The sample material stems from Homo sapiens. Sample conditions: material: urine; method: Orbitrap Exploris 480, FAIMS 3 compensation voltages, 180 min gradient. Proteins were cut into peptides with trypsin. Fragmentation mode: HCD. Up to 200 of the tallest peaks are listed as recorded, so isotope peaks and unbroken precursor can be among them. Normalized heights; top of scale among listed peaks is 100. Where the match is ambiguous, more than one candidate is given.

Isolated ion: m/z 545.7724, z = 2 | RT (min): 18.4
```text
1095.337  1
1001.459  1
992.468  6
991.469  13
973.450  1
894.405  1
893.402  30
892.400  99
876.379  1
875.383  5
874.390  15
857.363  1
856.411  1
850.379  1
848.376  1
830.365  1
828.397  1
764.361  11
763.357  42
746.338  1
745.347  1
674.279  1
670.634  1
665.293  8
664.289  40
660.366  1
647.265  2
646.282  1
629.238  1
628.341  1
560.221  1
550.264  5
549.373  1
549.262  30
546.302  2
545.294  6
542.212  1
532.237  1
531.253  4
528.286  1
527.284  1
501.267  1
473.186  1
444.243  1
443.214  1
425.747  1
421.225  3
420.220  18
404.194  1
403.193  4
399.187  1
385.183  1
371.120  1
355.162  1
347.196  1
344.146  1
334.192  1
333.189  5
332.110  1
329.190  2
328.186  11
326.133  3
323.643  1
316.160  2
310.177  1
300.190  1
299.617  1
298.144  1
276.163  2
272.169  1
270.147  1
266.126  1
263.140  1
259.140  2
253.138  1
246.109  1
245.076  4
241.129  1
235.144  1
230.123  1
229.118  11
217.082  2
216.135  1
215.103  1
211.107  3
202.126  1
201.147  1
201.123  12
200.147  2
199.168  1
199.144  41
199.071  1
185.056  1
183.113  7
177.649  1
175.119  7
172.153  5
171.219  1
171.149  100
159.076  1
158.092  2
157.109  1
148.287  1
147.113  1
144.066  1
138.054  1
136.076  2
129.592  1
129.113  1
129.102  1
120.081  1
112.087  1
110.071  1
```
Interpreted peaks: 112.087 = imm. R-NH3, 129.113 = imm. R, 157.109 = y1-H2O, 158.092 = y1-NH3, 159.076 = int(GT), 171.149 = a2, 172.153 = a2 isotope, 175.119 = y1, 199.071 = int(ES-H2O), 199.144 = b2, 200.147 = b2 isotope, 201.123 = int(VE-CO), 202.126 = int(VE-CO) isotope, 211.107 = int(VE-H2O), 215.103 = int(VD), 217.082 = int(ES), 229.118 = int(VE), 230.123 = int(VE) isotope, 245.076 = int(DE), 246.109 = int(SGT), 259.140 = y2-NH3, 266.126 = y5-H2O++, 300.190 = a3, 310.177 = b3-H2O, 316.160 = y3-NH3, 323.643 = y6-H2O++, 326.133 = int(EVD-H2O), 328.186 = b3, 329.190 = b3 isotope, 332.110 = int(DES), 333.189 = y3, 334.192 = y3 isotope, 344.146 = int(EVD), 403.193 = y4-NH3, 404.194 = y4-NH3 isotope, 420.220 = y4, 421.225 = y4 isotope, 443.214 = int(VEVD), 473.186 = int(EVDE), 531.253 = y5-H2O, 532.237 = y5-NH3, 549.262 = y5, 550.264 = y5 isotope, 646.282 = y6-H2O, 647.265 = y6-NH3, 664.289 = y6, 665.293 = y6 isotope, 745.347 = y7-H2O, 746.338 = y7-NH3, 763.357 = y7, 764.361 = y7 isotope, 874.390 = y8-H2O, 892.400 = y8, 893.402 = y8 isotope, 894.405 = y8 2nd isotope, 973.450 = y9-H2O, 991.469 = y9, 992.468 = y9 isotope
Proposed peptide: VVEVDESGTR - 99%
Mods: none | Chemical formula: C44H75N13O19 | Matched intensity: 91% | Bonds covered: 8 of 9 | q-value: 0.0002 | Source protein: Plasma serine protease inhibitor (SERPINA5, P05154) | Location: 352-361 | Neutral mass: 1089.530 Da | Cleavage: one end was not made by the enzyme | Order not shown by the fragments: G8-T9